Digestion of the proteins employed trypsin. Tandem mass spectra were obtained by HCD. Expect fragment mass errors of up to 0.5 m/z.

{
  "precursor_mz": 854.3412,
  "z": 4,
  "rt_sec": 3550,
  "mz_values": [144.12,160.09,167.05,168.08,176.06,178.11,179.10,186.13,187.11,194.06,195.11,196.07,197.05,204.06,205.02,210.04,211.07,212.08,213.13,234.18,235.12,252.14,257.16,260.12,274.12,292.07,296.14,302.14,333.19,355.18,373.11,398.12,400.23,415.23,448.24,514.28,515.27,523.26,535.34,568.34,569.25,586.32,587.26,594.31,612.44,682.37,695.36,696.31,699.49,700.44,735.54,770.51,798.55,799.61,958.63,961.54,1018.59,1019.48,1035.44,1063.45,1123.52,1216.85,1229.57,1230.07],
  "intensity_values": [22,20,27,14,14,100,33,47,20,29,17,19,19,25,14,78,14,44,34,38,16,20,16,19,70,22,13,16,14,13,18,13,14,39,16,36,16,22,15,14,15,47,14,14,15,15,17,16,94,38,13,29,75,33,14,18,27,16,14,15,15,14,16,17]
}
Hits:
1) [+57.0215]-KVDADLVC[+57.0215]PDFC[+57.0215]C[+57.0215]GHC[+57.0215]YNQYC[+57.0215]C[+57.0215]SDVSK, about even, 40%
2) something unlisted, about even, 60%
Ions assigned: 234.18: y2, 333.19: y3, 448.24: y4, 535.34: y5, 695.36: y6, 1018.59: y8, 186.13: b1, 400.23: b3, 586.32: b5, 699.49: b6, 798.55: b7, 958.63: b8, 568.34: b5-H2O, 569.25: b5-NH3, 682.37: b6-NH3, 257.16: a2, 770.51: a7, 587.26: b5 isotope, 700.44: b6 isotope, 799.61: b7 isotope, 1019.48: y8 isotope